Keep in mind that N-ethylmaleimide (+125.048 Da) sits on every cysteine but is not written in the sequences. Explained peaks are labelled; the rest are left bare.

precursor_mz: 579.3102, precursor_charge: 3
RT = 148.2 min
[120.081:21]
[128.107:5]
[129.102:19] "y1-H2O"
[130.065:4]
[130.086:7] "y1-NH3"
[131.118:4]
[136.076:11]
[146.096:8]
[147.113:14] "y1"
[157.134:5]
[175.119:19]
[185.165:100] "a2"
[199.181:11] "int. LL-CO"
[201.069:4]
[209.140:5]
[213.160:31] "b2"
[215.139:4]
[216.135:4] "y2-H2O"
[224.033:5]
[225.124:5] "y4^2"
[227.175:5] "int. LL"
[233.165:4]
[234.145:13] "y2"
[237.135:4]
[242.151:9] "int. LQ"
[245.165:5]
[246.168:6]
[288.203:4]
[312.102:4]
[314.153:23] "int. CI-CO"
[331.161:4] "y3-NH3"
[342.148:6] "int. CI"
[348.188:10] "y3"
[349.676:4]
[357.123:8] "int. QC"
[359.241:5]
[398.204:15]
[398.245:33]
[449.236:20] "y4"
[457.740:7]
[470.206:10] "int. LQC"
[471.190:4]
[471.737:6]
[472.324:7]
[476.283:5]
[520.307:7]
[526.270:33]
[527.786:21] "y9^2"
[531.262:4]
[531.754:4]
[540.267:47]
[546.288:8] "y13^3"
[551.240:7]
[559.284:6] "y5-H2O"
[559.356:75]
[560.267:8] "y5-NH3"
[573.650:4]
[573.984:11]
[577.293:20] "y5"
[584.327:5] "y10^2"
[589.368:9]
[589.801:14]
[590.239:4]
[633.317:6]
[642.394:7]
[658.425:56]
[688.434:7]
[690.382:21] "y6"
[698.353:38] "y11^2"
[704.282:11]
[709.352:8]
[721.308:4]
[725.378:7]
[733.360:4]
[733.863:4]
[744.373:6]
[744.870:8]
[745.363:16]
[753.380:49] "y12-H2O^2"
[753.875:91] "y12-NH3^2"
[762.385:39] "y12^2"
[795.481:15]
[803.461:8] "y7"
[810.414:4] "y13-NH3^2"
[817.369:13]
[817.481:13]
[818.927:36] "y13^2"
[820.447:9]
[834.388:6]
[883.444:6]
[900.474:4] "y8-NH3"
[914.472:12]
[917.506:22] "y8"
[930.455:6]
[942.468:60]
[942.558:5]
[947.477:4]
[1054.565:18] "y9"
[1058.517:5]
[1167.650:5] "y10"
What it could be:
#1 VLQCIHNLLQTNSK (secure)
Modifications: only the fixed ones
Elemental formula: C75H126N22O23S
Calculated monoisotopic mass: 1734.9087 Da
Mass error: +0.0 ppm
Matched intensity: 49%
Bonds covered: 13 of 13
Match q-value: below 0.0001
Taxon: Drosophila melanogaster

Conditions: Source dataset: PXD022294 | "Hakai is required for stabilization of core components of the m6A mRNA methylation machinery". Sample from Drosophila melanogaster. The sample: strain: S2R+; material: cells; genotype: control knockdown (lacZ dsRNA). The protease here was trypsin. Mass spectrometer: Q Exactive Plus. Fragmentation method: HCD.